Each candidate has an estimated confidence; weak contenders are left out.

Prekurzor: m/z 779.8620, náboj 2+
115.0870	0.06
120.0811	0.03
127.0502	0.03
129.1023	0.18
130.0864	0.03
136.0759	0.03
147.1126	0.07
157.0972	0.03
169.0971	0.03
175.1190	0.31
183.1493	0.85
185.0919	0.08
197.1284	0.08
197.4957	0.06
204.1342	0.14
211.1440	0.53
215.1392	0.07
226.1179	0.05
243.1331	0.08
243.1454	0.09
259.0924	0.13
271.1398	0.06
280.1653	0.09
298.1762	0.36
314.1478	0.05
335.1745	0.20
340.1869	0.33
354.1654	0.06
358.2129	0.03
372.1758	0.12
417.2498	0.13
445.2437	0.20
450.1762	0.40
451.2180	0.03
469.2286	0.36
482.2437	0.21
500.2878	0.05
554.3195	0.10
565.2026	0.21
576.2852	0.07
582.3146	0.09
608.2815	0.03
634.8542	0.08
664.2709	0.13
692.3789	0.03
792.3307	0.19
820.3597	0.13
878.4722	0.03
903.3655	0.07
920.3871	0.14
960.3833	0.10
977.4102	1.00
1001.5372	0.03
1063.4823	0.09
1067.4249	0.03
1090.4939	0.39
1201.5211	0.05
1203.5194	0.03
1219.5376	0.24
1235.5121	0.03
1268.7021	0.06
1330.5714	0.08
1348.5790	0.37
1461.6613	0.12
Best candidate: PLEELGQQVDC(cam)DR
Conf.: 99%
Elemental formula: C63H103N19O25S
Monoisotopic mass: 1557.7093 Da
Mass error: +0.1 ppm
Intensity explained: 69%
Cleavages seen: 11 of 12
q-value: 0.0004
Species: Homo sapiens
Neutral mass: 1557.709 Da
Cleavage: one end was not made by the enzyme
Peak identities: 175.12 y1; 183.15 a2; 211.14 b2; 215.14 internal-LE-CO; 243.13 internal-LE; 259.09 internal-EE; 314.15 internal-GQQ; 340.19 b3; 354.17 internal-LEE-H2O; 372.18 internal-LEE; 450.18 y3; 451.22 b4-H2O; 469.23 b4; 554.32 a5; 565.20 y4; 582.31 b5; 664.27 y5; 792.33 y6; 903.37 y7-NH3; 920.39 y7; 960.38 y8-NH3; 977.41 y8; 1090.49 y9; 1201.52 y10-H2O; 1219.54 y10; 1330.57 y11-H2O; 1348.58 y11; 1461.66 y12

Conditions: Derived from Homo sapiens. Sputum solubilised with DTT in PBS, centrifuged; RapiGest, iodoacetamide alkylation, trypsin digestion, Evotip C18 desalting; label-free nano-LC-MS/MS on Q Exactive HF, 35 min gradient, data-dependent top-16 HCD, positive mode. Proteins were cut into peptides with trypsin. These spectra were measured on Q Exactive HF.